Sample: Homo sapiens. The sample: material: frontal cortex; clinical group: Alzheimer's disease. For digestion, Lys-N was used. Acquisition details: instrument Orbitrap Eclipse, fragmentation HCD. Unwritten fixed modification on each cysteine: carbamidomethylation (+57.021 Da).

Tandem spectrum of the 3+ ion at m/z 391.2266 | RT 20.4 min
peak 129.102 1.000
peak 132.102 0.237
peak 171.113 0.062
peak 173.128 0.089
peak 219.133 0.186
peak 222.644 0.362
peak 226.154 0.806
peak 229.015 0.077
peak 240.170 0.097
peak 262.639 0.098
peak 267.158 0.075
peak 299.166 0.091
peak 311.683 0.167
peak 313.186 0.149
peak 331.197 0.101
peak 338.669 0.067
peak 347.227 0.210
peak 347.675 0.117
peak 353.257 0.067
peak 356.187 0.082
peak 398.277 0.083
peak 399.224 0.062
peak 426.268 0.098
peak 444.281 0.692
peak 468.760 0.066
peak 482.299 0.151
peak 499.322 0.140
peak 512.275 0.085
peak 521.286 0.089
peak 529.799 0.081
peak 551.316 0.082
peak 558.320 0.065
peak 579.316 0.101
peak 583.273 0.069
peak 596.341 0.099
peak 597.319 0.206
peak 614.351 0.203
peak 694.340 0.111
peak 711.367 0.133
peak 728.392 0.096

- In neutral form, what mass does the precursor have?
  1170.658 Da [(m/z − 1.00728) × 3].

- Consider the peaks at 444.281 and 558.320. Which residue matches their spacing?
  That is a gap of 114.039, so it matches asparagine (N) (residue mass 114.043).

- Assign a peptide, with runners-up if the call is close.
  KKLEDNPKSL (confident, 99%)

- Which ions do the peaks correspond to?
  129.102  b2²⁺
132.102  y1
219.133  y2
222.644  y4²⁺
226.154  internal PK
240.170  b2-NH3
299.166  b5-NH3²⁺
313.186  internal PKS
347.227  y3
353.257  b3-NH3
356.187  b6-NH3²⁺
426.268  y4-H2O
444.281  y4
468.760  b8-NH3²⁺
482.299  b4-NH3
499.322  b4
512.275  b9-NH3²⁺
558.320  y5
596.341  b5-H2O
597.319  b5-NH3
614.351  b5
711.367  b6-NH3
728.392  b6